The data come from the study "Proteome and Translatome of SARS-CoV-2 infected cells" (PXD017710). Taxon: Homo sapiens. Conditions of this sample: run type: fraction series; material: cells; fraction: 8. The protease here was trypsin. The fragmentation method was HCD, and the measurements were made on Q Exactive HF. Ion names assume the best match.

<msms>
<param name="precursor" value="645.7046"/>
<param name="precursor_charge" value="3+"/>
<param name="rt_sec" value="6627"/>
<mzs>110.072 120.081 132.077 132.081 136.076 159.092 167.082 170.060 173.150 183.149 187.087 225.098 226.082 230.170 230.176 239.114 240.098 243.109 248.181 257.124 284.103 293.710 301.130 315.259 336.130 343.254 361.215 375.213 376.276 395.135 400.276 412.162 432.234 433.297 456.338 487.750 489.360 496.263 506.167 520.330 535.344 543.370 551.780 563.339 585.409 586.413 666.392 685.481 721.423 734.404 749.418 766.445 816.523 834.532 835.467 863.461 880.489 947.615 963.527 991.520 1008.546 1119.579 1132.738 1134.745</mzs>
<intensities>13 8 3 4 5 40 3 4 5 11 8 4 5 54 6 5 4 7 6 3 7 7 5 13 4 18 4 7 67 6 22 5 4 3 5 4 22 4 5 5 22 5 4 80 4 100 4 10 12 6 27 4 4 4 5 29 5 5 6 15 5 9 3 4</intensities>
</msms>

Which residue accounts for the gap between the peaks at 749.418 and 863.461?
Gap 114.043: asparagine (N), residue mass 114.043.

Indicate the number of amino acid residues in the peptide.
It has 12 residues.

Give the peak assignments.
376.28 is y1, 489.36 is y2, 586.41 is y3, 293.71 is y3++, 685.48 is y4, 816.52 is y5, 343.25 is b1, 400.28 is b2, 563.34 is b3, 749.42 is b4, 863.46 is b5, 991.52 is b6, 1119.58 is b7, 315.26 is a1, 535.34 is a3, 721.42 is a4, 835.47 is a5, 963.53 is a6, 243.11 is NQ internal, 257.12 is QQ internal, 301.13 is WN internal, 136.08 is imm(Y), 159.09 is imm(W), 230.17 is whole tag

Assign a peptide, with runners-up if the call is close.
1) (+229.16)-LGYWNQQMVPIK(+229.16) [99%]

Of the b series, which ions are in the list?
b1, b2, b3, b4, b5, b6 and b7.

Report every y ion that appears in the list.
y1, y2, y3, y4 and y5.

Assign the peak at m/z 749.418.
Ion: b4. m/z: 749.418. Corresponds to the first 4 residues (LGYW), charge 1+.

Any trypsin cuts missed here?
No site was missed.